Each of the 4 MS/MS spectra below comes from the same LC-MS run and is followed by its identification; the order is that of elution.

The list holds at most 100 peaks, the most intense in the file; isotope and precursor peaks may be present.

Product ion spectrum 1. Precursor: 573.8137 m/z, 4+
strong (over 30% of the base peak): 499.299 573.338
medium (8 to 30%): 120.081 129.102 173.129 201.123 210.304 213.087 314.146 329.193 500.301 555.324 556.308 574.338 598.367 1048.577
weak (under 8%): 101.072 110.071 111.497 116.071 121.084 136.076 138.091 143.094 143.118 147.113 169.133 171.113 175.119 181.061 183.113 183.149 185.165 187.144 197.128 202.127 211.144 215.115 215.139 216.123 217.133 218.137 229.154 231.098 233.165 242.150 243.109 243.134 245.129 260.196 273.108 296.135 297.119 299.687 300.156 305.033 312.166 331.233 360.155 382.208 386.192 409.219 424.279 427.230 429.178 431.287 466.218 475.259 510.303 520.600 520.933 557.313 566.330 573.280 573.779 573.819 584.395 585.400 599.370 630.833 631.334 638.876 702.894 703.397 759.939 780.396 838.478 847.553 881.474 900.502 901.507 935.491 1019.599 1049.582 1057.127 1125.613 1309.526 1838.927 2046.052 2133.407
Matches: {"IGAGSVVLHDVPDFSTVVGIPGR": "90%"}
Molecular formula: C103H166N28O31
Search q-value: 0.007
Source protein: Serine acetyltransferase (cysE, Q06750)
Assignments: 110.071 is immonium H, 120.081 is immonium F, 121.084 is immonium F 13C, 143.118 is a2, 171.113 is b2, 175.119 is y1, 215.115 is y2-NH3, 242.150 is b3, 299.687 is y6²⁺, 312.166 is y3-NH3, 329.193 is y3, 360.155 is int. PDF, 475.259 is b10²⁺, 499.299 is y5, 500.301 is y5 13C, 566.330 is b7-H2O, 598.367 is y6, 599.370 is y6 13C, 630.833 is b13²⁺, 631.334 is b13²⁺ 13C, 1048.577 is b11, 1049.582 is b11 13C

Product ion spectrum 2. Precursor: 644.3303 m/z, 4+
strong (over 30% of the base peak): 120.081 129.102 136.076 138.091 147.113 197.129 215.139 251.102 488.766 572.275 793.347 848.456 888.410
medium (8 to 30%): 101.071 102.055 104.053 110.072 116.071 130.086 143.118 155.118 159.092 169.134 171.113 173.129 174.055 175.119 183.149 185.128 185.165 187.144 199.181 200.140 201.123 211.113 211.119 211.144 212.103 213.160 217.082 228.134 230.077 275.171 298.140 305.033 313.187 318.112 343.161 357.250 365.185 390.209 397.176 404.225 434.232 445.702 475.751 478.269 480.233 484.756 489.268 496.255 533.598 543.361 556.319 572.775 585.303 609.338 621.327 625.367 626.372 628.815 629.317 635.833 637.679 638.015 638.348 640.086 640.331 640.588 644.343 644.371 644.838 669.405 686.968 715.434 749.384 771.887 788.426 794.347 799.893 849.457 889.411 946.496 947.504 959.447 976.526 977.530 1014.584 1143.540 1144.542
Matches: {"[Gln->pyro-Glu]-QHFHIM[Oxidation]PPVGLLNDPNGVIYWK": "90%"}
Molecular formula: C122H176N30O30S
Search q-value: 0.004
Source protein: Sucrose-6-phosphate hydrolase (sacA, P07819)
Assignments: 101.071 is immonium Q, 104.053 is immonium M, 110.072 is immonium H, 120.081 is immonium F, 129.102 is y1-H2O, 130.086 is y1-NH3, 136.076 is immonium Y, 147.113 is y1, 159.092 is immonium W, 343.161 is int. LND, 397.176 is b6²⁺, 445.702 is b7²⁺, 488.766 is y8²⁺, 489.268 is y8²⁺ 13C, 496.255 is y3, 533.598 is b14³⁺, 572.275 is b10²⁺, 572.775 is b10²⁺ 13C, 609.338 is y4, 628.815 is b11²⁺, 629.317 is b11²⁺ 13C, 644.343 is int. PNGVIY, 793.347 is b6, 794.347 is b6 13C, 799.893 is b14²⁺, 976.526 is y8, 977.530 is y8 13C, 1143.540 is b10, 1144.542 is b10 13C

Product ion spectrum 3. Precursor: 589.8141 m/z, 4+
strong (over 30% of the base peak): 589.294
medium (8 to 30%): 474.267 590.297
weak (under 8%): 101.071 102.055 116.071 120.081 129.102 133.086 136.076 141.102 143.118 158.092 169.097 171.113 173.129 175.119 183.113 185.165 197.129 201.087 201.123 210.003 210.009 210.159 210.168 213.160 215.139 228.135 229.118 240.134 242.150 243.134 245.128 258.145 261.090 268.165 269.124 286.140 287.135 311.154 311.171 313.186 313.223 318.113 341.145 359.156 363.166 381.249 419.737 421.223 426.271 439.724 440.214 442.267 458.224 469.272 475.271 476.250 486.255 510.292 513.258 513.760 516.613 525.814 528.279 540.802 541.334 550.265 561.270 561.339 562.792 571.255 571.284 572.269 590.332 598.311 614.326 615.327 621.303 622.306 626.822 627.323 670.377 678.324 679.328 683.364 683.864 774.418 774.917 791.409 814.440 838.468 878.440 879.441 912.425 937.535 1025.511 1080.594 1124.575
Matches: {"ISGHM[Oxidation]LEGALVAGLLSIGAEVM[Oxidation]R": "99%"}
Molecular formula: C101H174N28O32S2
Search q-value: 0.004
Source protein: Phosphoglucosamine mutase (glmM, O34824)
Assignments: 102.055 is immonium E, 158.092 is y1-NH3, 173.129 is a2, 175.119 is y1, 183.113 is b2-H2O, 201.123 is b2, 228.135 is int. VAG, 240.134 is b3-H2O, 242.150 is int. GAL, 258.145 is b3, 311.154 is y5²⁺, 421.223 is y3, 439.724 is y8²⁺, 513.258 is b10²⁺, 513.760 is b10²⁺ 13C, 550.265 is y4, 562.792 is b11²⁺, 598.311 is b12²⁺, 614.326 is y6-CH4SO, 615.327 is y6-CH4SO 13C, 621.303 is y5, 626.822 is b13²⁺, 627.323 is b13²⁺ 13C, 678.324 is y6, 679.328 is y6 13C, 683.364 is b14²⁺, 683.864 is b14²⁺ 13C, 774.418 is b16-H2O²⁺, 774.917 is b16-H2O²⁺ 13C, 791.409 is y7, 814.440 is y8-CH4SO, 878.440 is y8, 879.441 is y8 13C, 912.425 is b9, 1025.511 is b10, 1124.575 is b11

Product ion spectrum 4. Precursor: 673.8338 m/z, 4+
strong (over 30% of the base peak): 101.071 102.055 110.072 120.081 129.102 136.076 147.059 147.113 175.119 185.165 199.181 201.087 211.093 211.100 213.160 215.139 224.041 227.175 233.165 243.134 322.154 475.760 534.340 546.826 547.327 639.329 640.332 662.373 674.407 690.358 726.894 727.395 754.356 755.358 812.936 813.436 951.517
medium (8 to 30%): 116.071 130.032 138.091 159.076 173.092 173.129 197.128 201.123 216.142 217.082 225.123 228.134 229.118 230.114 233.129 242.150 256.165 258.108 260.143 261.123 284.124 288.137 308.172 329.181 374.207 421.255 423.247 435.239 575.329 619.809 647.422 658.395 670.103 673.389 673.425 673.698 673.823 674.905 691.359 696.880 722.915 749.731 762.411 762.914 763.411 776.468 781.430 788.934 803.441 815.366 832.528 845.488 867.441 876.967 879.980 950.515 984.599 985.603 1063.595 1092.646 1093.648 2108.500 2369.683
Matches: {"IGHLLIEC[+71.0371]ILDTGNDM[+15.9949]IDGFIM[+15.9949]R": "90%"}
Source protein: Putative RNase YutE (yutE, O32126)
Assignments: 102.055 is immonium E, 110.072 is immonium H, 120.081 is immonium F, 175.119 is y1, 308.172 is b3, 322.154 is y2, 421.255 is b4, 435.239 is y3, 475.760 is b8²⁺, 534.340 is b5, 575.329 is y5-CH4SO, 639.329 is y5, 640.332 is y5 13C, 647.422 is b6, 690.358 is y6-CH4SO, 691.359 is y6-CH4SO 13C, 696.880 is b12²⁺, 754.356 is y6, 755.358 is y6 13C, 776.468 is b7, 803.441 is y7-CH4SO, 815.366 is y14²⁺, 867.441 is y7, 950.515 is b8, 1063.595 is b9

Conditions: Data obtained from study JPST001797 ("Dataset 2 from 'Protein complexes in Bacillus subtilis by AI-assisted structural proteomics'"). Organism(s): Bacillus subtilis subsp. subtilis str. 168. In-cell DSSO crosslinking, lysis, insoluble debris fraction, tryptic digestion, SCX enrichment/fractionation then peptide SEC; LC-MS/MS on Q Exactive HF with Ultimate 3000 UHPLC. Sample details: strain: 168; material: cell debris (insoluble fraction); treatment: in-cell crosslinking with DSSO; fraction: SCX 5, SEC 7. Protease: trypsin. MS instrument: Q Exactive HF.